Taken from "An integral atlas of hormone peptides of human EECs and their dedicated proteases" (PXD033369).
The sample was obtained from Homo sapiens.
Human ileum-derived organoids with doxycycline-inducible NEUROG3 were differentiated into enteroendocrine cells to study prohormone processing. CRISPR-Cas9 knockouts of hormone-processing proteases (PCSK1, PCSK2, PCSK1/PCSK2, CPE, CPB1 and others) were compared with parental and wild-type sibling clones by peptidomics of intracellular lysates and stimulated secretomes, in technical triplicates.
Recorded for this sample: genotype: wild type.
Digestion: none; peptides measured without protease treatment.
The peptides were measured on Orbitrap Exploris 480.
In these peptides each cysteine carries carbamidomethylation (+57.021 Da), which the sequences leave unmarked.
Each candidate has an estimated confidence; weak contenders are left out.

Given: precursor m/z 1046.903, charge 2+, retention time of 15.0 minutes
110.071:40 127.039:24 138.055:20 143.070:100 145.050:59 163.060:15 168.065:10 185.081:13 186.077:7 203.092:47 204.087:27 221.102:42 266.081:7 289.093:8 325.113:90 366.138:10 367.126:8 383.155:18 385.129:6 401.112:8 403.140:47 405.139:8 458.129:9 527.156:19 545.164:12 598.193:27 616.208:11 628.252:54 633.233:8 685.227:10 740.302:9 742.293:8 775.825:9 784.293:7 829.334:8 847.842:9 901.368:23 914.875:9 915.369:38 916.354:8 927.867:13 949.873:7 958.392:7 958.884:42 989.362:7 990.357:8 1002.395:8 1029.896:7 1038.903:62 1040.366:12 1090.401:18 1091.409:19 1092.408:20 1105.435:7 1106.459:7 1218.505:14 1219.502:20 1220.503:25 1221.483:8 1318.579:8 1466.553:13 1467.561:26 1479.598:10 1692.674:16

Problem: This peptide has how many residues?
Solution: Residue count: 18.

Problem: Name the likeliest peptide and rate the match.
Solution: {"(-17.03)-QECGSACVKTCSNPQHSC": 0.99}

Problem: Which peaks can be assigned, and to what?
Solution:
266.081 → y2
403.140 → y3
628.252 → y5
742.293 → y6
829.334 → y7
989.362 → y8
1090.401 → y9
1218.505 → y10
1692.674 → y15
401.112 → b3
458.129 → b4
545.164 → b5
616.208 → b6
385.129 → y3-H2O
527.156 → b5-H2O
598.193 → b6-H2O
110.071 → immonium H
990.357 → y8 isotope
1091.409 → y9 isotope
1092.408 → y9 2nd isotope
1219.502 → y10 isotope
1220.503 → y10 2nd isotope

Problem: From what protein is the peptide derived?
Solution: Mucin-6 (MUC6, Q6W4X9), residues 309 to 326.